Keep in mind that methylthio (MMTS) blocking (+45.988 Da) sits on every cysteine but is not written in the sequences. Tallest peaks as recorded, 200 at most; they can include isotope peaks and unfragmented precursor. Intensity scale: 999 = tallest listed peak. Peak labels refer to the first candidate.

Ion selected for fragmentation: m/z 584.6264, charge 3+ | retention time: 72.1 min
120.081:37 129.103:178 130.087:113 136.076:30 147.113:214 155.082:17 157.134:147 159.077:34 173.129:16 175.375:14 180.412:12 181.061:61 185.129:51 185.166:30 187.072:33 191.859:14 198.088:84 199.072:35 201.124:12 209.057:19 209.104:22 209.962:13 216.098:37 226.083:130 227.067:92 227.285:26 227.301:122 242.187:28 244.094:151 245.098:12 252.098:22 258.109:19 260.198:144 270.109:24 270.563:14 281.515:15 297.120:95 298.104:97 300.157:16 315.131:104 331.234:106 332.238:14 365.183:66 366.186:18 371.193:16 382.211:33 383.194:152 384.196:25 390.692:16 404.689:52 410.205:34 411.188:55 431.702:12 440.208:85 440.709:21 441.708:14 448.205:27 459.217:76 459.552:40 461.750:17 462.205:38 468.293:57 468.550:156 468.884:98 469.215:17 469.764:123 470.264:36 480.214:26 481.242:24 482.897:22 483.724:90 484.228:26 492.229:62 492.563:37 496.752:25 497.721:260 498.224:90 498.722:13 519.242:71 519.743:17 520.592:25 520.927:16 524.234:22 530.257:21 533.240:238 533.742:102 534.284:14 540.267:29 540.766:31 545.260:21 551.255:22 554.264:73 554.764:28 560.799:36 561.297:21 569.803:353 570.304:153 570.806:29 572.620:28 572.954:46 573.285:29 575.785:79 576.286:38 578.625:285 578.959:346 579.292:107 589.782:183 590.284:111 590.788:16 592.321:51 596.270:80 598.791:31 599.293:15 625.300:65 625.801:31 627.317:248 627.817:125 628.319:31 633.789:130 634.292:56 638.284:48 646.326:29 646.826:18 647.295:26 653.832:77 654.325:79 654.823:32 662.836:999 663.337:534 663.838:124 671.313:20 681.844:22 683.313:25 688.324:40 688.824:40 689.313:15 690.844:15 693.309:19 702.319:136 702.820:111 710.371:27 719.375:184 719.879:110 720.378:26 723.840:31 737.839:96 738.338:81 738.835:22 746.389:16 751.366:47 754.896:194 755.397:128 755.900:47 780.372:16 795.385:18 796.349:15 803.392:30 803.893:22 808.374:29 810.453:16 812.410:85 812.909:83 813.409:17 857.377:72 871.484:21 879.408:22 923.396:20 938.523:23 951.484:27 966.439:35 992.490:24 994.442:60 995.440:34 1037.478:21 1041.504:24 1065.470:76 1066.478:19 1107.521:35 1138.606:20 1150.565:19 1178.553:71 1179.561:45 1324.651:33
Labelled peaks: y1-H2O 129.103, y1-NH3 130.087, y1 147.113, internal AI-CO 157.134, internal DA-CO 159.077, internal AI 185.129, internal DA 187.072, internal HA 209.104, a2 216.098, b2-H2O 226.083, b2-NH3 227.067, y2-H2O 242.187, b2 244.094, b2 13C 245.098, internal EQ 258.109, y2 260.198, b3-H2O 297.120, b3-NH3 298.104, internal DAI 300.157, b3 315.131, y3 331.234, y3 13C 332.238, internal DAIA 371.193, b4-H2O 410.205, b4-NH3 411.188, y4 468.293, y8++ 469.764, y8++ 13C 470.264, b5-H2O 481.242, y9++ 534.284, y10-H2O++ 560.799, y10-H2O++ 13C 561.297, y10++ 569.803, y10++ 13C 570.304, y10++ 13C2 570.806, precursor-H2O+++ 578.625, precursor-NH3+++ 578.959, precursor-NH3+++ 13C 579.292, b6-H2O 596.270, y11++ 627.317, y11++ 13C 627.817, y11++ 13C2 628.319, b12-H2O++ 633.789, b12-H2O++ 13C 634.292, y12-H2O++ 653.832, y12-NH3++ 654.325, y12-NH3++ 13C 654.823, y12++ 662.836, y12++ 13C 663.337, y12++ 13C2 663.838, b13-H2O++ 702.319, b13-H2O++ 13C 702.820, y13-H2O++ 710.371, y13++ 719.375, y13++ 13C 719.879, y13++ 13C2 720.378, b14-H2O++ 737.839, b14-H2O++ 13C 738.338, b14-H2O++ 13C2 738.835, y14-NH3++ 746.389, y14++ 754.896, y14++ 13C 755.397, y14++ 13C2 755.900, b8-H2O 796.349, b15++ 803.392, b15++ 13C 803.893, y7 810.453, y15++ 812.410, y15++ 13C 812.909, y15++ 13C2 813.409, y8 938.523, y10 1138.606
Ranking:
  QDAIADAEQRGEHALK	99%
Modified residues: none | Formula: C72H118N24O27 | Matched intensity: 61% | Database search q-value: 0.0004 | Source protein: Keratin, type II cytoskeletal 2 epidermal (KRT2, P35908) | Residues: 421-436 | Species: Homo sapiens | Peptide ends: one end was not made by the enzyme | Residues the ladder does not order: R10-E12

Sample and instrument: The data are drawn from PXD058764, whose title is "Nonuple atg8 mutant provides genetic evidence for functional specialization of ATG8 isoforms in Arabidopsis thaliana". The sample originates from Arabidopsis thaliana. Seedlings in ½ MS or nitrogen-free ½ MS overnight, 50 µM biotin 1 h; streptavidin pull-down, on-bead trypsin digestion; nanoLC C18 120 min gradient, Orbitrap Exploris 480 DDA with FAIMS (CV −45/−60/−75 V). Experimental condition: strain: Col-0; material: seedlings, 7-day-old; extract: streptavidin pull-down of biotinylated proteins, on-bead trypsin digest. The sample was digested using trypsin. Spectra from Orbitrap Exploris 480, fragmentation method HCD.